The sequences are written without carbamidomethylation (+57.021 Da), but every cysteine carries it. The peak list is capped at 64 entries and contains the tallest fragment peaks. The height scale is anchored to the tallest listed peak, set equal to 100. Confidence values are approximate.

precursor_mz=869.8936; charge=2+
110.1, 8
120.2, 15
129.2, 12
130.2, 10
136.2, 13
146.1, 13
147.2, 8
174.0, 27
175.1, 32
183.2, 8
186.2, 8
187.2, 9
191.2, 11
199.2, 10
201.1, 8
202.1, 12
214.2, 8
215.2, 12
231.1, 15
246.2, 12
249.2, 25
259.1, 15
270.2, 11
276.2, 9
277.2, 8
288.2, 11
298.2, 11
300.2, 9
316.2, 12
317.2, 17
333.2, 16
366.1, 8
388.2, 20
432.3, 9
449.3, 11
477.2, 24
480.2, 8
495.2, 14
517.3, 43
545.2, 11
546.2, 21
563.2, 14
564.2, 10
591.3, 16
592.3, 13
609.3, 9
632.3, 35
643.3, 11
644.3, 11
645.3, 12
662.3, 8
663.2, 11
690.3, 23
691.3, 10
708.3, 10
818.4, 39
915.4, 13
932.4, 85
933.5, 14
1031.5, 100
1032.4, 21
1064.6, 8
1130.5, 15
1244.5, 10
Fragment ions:
175.1	y1
246.2	y2
317.2	y3
388.2	y4
517.3	y5
632.3	y6
818.4	y7
932.4	y8
1031.5	y9
1130.5	y10
1244.5	y11
495.2	b3
609.3	b4
708.3	b5
300.2	y3-NH3
915.4	y8-NH3
259.1	b2-H2O
477.2	b3-H2O
591.3	b4-H2O
690.3	b5-H2O
249.2	a2
120.2	immonium F
933.5	y8 iso1
1032.4	y9 iso1
Leading candidate: EFW(diox)NVVNWDEAAAR
Posterior probability: 0.90
Competing matches: none close
Elemental formula: C78H107N21O25
Monoisotopic mass: 1737.7747 Da
Bond coverage: 11 of 13
Precursor neutral mass: 1737.773 Da

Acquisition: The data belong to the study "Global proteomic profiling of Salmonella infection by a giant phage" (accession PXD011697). The biological source of the sample is Salmonella phage SPN3US. Conditions of this sample: material: cells; medium: M9CA medium with glucose. Protease for the digest: trypsin. Spectra were acquired on Orbitrap Fusion Lumos. Low-resolution MS/MS; allow 0.5 m/z on fragment masses.